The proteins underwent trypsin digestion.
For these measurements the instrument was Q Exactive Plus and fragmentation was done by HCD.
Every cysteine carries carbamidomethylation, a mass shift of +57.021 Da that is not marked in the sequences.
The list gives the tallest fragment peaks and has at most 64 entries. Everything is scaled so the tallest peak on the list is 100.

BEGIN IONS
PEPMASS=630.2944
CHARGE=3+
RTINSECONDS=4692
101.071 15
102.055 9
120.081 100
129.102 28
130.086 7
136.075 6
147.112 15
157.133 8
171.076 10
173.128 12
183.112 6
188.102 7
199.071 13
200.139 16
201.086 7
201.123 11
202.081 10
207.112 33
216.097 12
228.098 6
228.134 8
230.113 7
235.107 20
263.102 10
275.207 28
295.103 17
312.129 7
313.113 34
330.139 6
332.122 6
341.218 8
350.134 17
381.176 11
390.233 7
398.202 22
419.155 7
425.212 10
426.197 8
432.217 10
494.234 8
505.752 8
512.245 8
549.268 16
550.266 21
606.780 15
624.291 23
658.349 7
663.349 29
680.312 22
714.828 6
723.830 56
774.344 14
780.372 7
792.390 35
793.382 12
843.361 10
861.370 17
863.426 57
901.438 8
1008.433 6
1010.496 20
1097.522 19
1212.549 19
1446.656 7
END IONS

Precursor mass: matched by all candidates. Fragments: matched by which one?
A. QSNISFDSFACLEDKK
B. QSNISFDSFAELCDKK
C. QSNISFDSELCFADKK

B: QSNISFDSFAELCDKK. In terms of matched b and y ions, the counts are 18 for A, 20 for B and 16 for C.

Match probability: 99%
Fragment ions: {"y1 +K": 147.112, "y2 +K": 275.207, "y3 +D": 390.233, "y4 +C": 550.266, "y5 +L": 663.349, "y6 +E": 792.390, "y7 +A": 863.426, "y7(2+)": 432.217, "y8 +F": 1010.496, "y8(2+)": 505.752, "y9 +S": 1097.522, "y9(2+)": 549.268, "y10 +D": 1212.549, "y10(2+)": 606.780, "y11(2+) +F": 680.312, "y12 +S": 1446.656, "y12(2+)": 723.830, "y13(2+) +I": 780.372, "b2 +QS": 216.097, "b3 +N": 330.139, "y1-H2O": 129.102, "y1-NH3": 130.086, "y12-H2O(2+)": 714.828, "b2-NH3": 199.071, "b3-H2O": 312.129, "b3-NH3": 313.113, "b4-H2O": 425.212, "b4-NH3": 426.197, "b5-H2O": 512.245, "b7-H2O": 774.344, "b8-H2O": 861.370, "b9-H2O": 1008.433, "a1": 101.071, "a2": 188.102, "precursor-H2O(3+)": 624.291, "IS-CO internal": 173.128, "IS-H2O internal": 183.112, "NI-CO internal": 200.139, "AE internal": 201.086, "IS internal": 201.123, "SN internal": 202.081, "SF-CO internal": 207.112, "NI internal": 228.134, "SF internal": 235.107, "FD internal": 263.102, "SFD-H2O internal": 332.122, "SFD internal": 350.134, "imm(E)": 102.055, "imm(F)": 120.081}